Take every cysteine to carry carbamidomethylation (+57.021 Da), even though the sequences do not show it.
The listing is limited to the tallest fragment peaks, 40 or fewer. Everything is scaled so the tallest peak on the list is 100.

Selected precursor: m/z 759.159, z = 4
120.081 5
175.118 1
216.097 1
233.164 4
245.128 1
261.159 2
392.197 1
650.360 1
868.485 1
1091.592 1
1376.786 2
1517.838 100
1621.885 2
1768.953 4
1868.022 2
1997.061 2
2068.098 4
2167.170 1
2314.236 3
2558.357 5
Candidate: FLSQPFFVAEVFTGSPGKYVSLKDTIR (fairly confident, 90%)
Chemical formula: C144H217N33O39; Theoretical neutral mass: 3032.6011 Da; Backbone bonds with an ion: 11 of 26; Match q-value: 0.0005; Organism: Escherichia coli; Observed mass: 3032.607 Da; Residues the ladder does not order: F1-L2, S3-Q4, P5-F6, T13-S15, P16-I26
Explained peaks: imm(F) (120.081), y1 (175.118), a2 (233.164), b2 (261.159), internal PFF (392.197), y12 (1376.786), y15 (1621.885), y16 (1768.953), y17 (1868.022), y18 (1997.061), y19 (2068.098), y20 (2167.170), y21 (2314.236), y23 (2558.357)

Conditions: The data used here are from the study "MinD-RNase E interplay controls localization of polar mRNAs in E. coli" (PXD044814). Organism: Escherichia coli. Sample conditions: strain: chi1488 (minicell-producing); material: minicells (cell poles); extract: anti-GFP pull-down of MS2-GFP-bound RNA, on-bead tryptic digest. Enzymatic digestion was performed using trypsin. The mass spectrometer was Q Exactive Plus. Fragment m/z values are singly charged equivalents where a charge could be assigned, and as recorded otherwise.